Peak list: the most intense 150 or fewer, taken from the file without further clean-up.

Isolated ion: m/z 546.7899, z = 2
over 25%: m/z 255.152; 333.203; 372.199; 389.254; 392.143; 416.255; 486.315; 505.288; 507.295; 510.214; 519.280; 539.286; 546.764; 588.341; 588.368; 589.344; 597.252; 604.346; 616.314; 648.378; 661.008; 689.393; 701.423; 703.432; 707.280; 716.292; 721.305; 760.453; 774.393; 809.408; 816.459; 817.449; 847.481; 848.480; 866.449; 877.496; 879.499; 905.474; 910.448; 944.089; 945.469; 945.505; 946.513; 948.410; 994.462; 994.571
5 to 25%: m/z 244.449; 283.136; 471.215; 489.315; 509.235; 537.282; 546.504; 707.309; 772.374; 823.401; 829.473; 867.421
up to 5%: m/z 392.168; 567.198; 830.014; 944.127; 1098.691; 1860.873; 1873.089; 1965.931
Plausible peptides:
- FEDLQATLR: 0.90
Modified residues: none; Formula: C48H77N13O16; Precursor error: +3.8 ppm; Share of listed intensity explained: 17%; Bonds covered: 5 of 8; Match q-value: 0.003
What each peak is:
389.254  y3
588.341  y5
701.423  y6
816.459  y7
945.505  y8
392.143  b3
946.513  y8 iso1

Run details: Sample organism: Mus musculus. The protease here was trypsin. Measured on timsTOF Pro.